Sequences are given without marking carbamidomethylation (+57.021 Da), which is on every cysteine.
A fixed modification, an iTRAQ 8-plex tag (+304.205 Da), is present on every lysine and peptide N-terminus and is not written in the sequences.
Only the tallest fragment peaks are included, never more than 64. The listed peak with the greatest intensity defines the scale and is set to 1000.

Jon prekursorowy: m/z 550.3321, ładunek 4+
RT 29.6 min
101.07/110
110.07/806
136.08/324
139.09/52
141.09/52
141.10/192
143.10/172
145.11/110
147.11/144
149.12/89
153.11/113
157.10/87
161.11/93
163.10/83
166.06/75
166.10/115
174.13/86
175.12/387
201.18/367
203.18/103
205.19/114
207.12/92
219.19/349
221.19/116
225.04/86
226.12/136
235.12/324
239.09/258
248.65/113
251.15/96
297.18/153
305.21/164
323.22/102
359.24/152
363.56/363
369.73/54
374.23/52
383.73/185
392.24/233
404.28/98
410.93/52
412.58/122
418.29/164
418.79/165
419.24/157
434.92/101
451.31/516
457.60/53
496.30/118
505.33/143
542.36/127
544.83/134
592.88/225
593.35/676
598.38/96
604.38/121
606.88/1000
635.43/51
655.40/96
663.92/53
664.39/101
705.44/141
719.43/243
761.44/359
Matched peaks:
- 175.12: y1+
- 359.24: y3+
- 496.30: y4+
- 248.65: y4++
- 166.10: y4+++
- 593.35: y5+
- 297.18: y5++
- 664.39: y6+
- 761.44: y7+
- 392.24: b1+
- 505.33: b2+
- 542.36: b7++
- 606.88: b8++
- 655.40: b9++
- 719.43: b10++
- 207.12: internal PH-CO
- 226.12: internal PQ
- 235.12: internal PH
- 251.15: internal HL
- 101.07: imm. Q
- 110.07: imm. H
What it could be:
#1 SIVIRPLEPQPAPHLAR (confidence 99%)
Monoisotopic mass: 2197.3002 Da
Precursor error: -0.4 ppm
Intensity explained: 47%
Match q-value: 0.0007
Precursor neutral mass: 2197.299 Da
Order not shown by the fragments: V3-L7, L15-A16

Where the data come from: Digestion protease: trypsin. Instrument of acquisition: Q Exactive.